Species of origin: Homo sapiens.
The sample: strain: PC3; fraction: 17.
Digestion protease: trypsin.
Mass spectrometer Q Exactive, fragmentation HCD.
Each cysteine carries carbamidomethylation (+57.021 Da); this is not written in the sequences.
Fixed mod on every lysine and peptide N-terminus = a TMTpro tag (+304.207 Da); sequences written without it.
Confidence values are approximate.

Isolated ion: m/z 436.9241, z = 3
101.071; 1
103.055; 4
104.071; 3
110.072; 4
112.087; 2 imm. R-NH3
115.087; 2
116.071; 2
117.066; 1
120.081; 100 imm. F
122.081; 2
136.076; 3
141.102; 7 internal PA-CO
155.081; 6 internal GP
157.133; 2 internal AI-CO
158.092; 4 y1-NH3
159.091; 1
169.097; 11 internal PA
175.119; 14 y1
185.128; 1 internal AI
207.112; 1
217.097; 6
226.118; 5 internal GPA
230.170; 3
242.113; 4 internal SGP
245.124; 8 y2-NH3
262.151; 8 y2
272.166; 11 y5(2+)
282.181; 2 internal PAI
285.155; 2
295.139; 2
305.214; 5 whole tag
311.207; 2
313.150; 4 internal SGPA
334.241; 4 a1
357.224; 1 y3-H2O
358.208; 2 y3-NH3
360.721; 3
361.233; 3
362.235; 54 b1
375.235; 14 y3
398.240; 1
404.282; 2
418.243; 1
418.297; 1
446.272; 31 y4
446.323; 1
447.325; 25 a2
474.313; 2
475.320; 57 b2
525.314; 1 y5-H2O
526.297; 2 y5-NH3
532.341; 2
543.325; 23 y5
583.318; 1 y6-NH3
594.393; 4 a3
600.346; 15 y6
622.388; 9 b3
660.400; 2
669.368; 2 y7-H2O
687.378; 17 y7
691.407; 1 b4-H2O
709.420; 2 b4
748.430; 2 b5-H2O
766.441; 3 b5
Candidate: GIFSGPAISR
Posterior probability: 99%
Competing matches: -
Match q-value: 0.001; Precursor neutral mass: 1307.750 Da; Cleavage: one end was not made by the enzyme; Stretches of unproven order: none